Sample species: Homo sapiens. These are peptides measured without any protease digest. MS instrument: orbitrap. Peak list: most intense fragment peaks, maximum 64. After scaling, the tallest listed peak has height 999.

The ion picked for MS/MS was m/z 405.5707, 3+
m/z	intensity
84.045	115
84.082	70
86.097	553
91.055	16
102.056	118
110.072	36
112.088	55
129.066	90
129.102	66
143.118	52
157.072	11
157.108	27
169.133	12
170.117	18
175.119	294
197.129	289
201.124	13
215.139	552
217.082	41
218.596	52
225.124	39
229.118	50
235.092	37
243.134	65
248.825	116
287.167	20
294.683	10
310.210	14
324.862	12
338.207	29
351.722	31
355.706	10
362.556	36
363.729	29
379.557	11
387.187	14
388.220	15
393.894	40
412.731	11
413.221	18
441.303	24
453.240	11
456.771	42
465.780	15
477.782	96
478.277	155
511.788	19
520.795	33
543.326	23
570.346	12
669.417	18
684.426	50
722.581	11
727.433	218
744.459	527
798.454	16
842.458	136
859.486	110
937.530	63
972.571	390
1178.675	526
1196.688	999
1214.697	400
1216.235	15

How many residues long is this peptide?
A total of 9 residues.

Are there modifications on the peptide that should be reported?
No.

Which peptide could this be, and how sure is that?
EIIDKRRER - 0.99

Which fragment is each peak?
86.10: imm(L/I), 215.14: a(2), 744.46: y(5), 1214.70: precursor, 972.57: y(7), 175.12: y(1), 727.43: y(5)-NH3, 478.28: y(7)-NH3 2+, 842.46: y(6)-NH3, 102.06: a(1), 84.05: imm(E-H2O), 859.49: y(6), 477.78: y(7)-H2O 2+, 84.08: imm(K-NH3), 243.13: b(2), 112.09: imm(R-NH3), 229.12: internal-ID, 225.12: b(2)-H2O, 362.56: y(8) 3+, 520.80: b(8) 2+, 363.73: y(5)-H2O 2+, 338.21: b(3)-H2O, 157.11: y(1)-H2O, 441.30: internal-KRR, 543.33: y(8) 2+, 287.17: y(6) 3+, 511.79: b(8)-H2O 2+, 201.12: internal-ID-CO, 570.35: internal-KRRE, 324.86: y(7) 3+, 453.24: b(4)-H2O